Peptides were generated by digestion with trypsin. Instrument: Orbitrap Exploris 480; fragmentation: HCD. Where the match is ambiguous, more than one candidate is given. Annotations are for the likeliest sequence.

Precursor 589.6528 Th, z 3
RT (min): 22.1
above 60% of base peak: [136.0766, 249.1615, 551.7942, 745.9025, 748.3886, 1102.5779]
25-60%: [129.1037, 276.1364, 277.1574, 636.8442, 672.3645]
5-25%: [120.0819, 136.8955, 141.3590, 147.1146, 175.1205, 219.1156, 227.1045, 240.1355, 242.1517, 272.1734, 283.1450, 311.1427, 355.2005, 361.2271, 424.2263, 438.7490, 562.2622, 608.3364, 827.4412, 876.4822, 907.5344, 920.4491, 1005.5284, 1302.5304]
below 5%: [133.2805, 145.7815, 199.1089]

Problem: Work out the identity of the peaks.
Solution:
| m/z | ion |
|---|---|
| 175.1205 | y1 +R |
| 748.3886 | y7 |
| 876.4822 | y8 +K |
| 438.7490 | y8++ |
| 1005.5284 | y9 +E |
| 1102.5779 | y10 +P |
| 551.7942 | y10++ |
| 608.3364 | y11++ +L |
| 636.8442 | y12++ +G |
| 672.3645 | y13++ +A |
| 745.9025 | y14++ +F |
| 827.4412 | y15++ +Y |
| 277.1574 | b2 +IY |
| 424.2263 | b3 +F |
| 249.1615 | a2 |
| 199.1089 | internal PE-CO |
| 219.1156 | internal FA |
| 227.1045 | internal PE |
| 242.1517 | internal AGL |
| 276.1364 | internal FAG |
| 283.1450 | internal YF-CO |
| 311.1427 | internal YF |
| 355.2005 | internal PEK |
| 120.0819 | immonium F |
| 136.0766 | immonium Y |

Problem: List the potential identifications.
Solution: IYFAGLPEKPANGPHR
Estimated probability: 98%